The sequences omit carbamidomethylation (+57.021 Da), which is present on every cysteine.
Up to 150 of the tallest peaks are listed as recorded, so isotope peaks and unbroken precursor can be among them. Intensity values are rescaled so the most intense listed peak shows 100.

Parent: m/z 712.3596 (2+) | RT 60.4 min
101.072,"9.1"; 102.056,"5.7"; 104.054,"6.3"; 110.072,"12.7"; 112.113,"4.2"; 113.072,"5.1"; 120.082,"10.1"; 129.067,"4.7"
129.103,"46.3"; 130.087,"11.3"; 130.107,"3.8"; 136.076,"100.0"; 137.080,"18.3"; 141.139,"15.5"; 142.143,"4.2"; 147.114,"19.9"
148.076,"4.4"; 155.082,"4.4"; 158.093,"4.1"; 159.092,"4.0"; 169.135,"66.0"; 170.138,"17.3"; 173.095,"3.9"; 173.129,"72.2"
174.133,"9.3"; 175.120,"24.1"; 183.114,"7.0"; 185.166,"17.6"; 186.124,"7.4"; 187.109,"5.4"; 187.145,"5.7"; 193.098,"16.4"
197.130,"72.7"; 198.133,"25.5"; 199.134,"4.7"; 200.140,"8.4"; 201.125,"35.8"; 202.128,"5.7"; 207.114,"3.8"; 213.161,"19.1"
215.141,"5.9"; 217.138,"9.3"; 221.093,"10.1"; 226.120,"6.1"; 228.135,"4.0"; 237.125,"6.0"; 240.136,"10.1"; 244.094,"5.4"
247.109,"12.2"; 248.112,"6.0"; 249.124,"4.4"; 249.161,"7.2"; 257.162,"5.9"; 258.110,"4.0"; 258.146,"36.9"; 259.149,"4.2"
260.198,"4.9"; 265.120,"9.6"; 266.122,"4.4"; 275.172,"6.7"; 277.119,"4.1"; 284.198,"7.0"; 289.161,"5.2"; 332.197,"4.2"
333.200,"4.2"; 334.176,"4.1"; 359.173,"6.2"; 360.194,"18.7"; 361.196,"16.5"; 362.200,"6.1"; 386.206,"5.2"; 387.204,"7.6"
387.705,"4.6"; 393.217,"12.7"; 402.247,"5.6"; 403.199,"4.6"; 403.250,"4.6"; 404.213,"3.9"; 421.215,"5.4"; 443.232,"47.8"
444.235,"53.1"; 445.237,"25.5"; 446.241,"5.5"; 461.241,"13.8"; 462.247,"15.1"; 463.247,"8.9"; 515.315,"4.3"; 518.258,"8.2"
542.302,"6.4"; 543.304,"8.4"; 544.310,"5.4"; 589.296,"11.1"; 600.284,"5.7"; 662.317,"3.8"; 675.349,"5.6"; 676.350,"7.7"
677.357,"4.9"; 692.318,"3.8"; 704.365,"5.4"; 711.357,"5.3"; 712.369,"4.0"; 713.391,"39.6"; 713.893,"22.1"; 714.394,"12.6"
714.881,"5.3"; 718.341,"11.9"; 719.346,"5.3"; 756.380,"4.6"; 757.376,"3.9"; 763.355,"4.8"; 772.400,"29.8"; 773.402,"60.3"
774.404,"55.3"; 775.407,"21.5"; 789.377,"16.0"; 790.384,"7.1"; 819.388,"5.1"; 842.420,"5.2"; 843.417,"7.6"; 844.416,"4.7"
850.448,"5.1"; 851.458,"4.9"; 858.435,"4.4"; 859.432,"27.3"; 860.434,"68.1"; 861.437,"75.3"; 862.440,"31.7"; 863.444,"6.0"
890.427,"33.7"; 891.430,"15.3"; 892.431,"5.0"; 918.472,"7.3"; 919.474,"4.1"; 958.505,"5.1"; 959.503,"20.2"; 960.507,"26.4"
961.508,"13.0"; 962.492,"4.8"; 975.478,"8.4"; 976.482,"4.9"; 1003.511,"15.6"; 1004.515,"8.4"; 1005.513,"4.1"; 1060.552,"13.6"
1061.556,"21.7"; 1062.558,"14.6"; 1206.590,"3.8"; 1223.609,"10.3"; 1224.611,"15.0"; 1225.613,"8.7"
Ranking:
  SLGYLTAEANEQK (prob. 99%)
Mass error: +3.9 ppm; Matched intensity: 30%; Bonds covered: 11 of 12; Protein's organism: Candida albicans; Precursor neutral mass: 1422.705 Da; Order not shown by the fragments: S1-L2
Annotation: 101.072 is imm Q, 102.056 is imm E, 129.103 is y1-H2O, 130.087 is y1-NH3, 130.107 is y1-H2O iso1, 136.076 is imm Y, 137.080 is imm Y iso1, 147.114 is y1, 173.129 is a2, 174.133 is a2 iso1, 183.114 is b2-H2O, 201.125 is b2, 202.128 is b2 iso1, 240.136 is b3-H2O, 257.162 is y2-H2O, 258.146 is b3, 259.149 is b3 iso1, 275.172 is y2, 334.176 is internal LGY, 386.206 is y3-H2O, 393.217 is a4, 403.199 is b4-H2O, 404.213 is y3, 421.215 is b4, 518.258 is y4, 589.296 is y5, 718.341 is y6, 719.346 is y6 iso1, 789.377 is y7, 790.384 is y7 iso1, 890.427 is y8, 891.430 is y8 iso1, 892.431 is y8 iso2, 1003.511 is y9, 1004.515 is y9 iso1, 1005.513 is y9 iso2, 1223.609 is y11, 1224.611 is y11 iso1, 1225.613 is y11 iso2

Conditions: Origin (species): Candida albicans. Sample conditions: material: isolated mitochondria; extract: FASP trypsin digest. Protein cleavage by trypsin. These are HCD spectra acquired on LTQ Orbitrap Elite.